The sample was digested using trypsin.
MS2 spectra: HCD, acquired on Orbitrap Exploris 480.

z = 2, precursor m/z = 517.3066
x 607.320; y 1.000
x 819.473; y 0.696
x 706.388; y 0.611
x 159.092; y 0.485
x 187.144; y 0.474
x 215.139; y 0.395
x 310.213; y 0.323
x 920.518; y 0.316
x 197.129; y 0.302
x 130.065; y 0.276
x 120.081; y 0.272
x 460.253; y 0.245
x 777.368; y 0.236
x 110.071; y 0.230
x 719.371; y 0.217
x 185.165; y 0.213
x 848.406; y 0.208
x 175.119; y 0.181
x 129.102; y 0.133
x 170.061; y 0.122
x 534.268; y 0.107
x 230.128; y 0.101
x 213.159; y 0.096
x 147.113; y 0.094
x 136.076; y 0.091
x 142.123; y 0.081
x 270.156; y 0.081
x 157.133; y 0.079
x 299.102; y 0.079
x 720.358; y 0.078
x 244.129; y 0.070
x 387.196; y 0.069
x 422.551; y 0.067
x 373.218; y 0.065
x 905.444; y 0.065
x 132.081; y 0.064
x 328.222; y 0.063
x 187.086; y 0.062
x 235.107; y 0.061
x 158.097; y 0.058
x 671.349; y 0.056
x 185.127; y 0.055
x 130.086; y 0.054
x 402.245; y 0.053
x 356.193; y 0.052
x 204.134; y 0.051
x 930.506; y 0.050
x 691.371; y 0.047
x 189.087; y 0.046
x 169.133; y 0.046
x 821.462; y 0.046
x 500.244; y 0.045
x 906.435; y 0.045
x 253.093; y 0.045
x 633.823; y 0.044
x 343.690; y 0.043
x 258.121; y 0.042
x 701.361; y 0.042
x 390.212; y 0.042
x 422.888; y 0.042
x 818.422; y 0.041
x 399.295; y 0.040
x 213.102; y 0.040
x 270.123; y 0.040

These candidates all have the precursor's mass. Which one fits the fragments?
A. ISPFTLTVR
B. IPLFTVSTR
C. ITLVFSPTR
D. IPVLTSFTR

C fits best.

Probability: 99%
What each peak is: y5+ = 607.320 | y7+ = 819.473 | y6+ = 706.388 | a2+ = 187.144 | b2+ = 215.139 | b3-H2O+ = 310.213 | y8+ = 920.518 | b2-H2O+ = 197.129 | imm(F) = 120.081 | y4+ = 460.253 | int LV-CO = 185.165 | y1+ = 175.119 | int LV = 213.159 | y3+ = 373.218 | b3+ = 328.222 | int FS = 235.107 | y3-NH3+ = 356.193